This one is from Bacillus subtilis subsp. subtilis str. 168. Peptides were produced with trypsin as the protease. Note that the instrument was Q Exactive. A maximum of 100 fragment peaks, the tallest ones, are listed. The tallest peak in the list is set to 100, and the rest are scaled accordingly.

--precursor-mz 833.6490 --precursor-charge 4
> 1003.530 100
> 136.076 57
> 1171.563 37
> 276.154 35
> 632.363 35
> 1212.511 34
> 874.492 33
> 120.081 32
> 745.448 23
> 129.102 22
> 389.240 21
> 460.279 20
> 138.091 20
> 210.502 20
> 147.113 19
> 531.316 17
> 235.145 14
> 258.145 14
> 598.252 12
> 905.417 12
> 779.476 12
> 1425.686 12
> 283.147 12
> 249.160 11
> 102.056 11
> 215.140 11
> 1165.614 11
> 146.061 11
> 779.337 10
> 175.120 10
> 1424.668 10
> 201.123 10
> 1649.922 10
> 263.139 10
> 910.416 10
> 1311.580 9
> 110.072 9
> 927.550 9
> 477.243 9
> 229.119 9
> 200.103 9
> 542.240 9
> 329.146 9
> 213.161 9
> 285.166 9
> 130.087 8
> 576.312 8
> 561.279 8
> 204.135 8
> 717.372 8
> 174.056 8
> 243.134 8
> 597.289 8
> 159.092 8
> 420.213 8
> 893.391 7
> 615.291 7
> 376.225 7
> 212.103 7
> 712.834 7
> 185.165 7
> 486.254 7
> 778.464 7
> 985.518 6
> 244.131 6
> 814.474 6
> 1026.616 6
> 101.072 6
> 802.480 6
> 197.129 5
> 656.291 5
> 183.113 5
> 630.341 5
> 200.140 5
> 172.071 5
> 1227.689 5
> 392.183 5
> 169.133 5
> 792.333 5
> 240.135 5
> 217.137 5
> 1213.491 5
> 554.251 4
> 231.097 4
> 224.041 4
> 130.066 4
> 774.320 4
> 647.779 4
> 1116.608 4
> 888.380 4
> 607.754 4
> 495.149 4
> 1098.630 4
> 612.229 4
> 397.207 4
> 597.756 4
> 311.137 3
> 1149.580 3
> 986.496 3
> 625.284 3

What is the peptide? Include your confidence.
QRFEAM[Oxidation]NW[Trp->Kynurenin]EVLYVEDGNNIEELTAAIEK
Confidence: strong, 90%

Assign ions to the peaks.
1003.530 (y9) | 136.076 (immonium Y) | 276.154 (y2) | 632.363 (y6) | 1212.511 (b9) | 874.492 (y8) | 120.081 (immonium F) | 745.448 (y7) | 129.102 (y1-18) | 389.240 (y3) | 460.279 (y4) | 147.113 (y1) | 531.316 (y5) | 235.145 (internal YV-28) | 258.145 (y2-18) | 598.252 (b9-17^2+) | 102.056 (immonium E) | 215.140 (internal LT) | 779.337 (b6) | 1424.668 (b11) | 201.123 (internal EV-28) | 263.139 (internal YV) | 1311.580 (b10) | 229.119 (internal EV) | 542.240 (b8^2+) | 213.161 (internal VL) | 285.166 (b2) | 130.087 (y1-17) | 561.279 (b4) | 243.134 (internal IE) | 159.092 (immonium W) | 893.391 (b7) | 615.291 (b5-17) | 376.225 (internal VLY) | 712.834 (b11^2+) | 185.165 (internal VL-28) | 985.518 (y9-18) | 244.131 (internal TAA) | 101.072 (a1) | 197.129 (internal LT-18) | 656.291 (b10^2+) | 172.071 (internal GN) | 392.183 (internal YVE) | 130.066 (y2-17^2+) | 647.779 (b10-17^2+) | 1116.608 (y10) | 597.756 (b9-18^2+) | 986.496 (y9-17)

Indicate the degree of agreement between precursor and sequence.
A theoretical m/z of 833.6501 puts the error at -1.4 ppm.

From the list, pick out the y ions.
y1, y2, y3, y4, y5, y6, y7, y8, y9 and y10.

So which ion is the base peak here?
At m/z 1003.530 the ion is y9, which denotes the last 9 residues (EELTAAIEK), charge 1+.

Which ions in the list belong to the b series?
b2, b4, b6, b7, b8, b9, b10 and b11.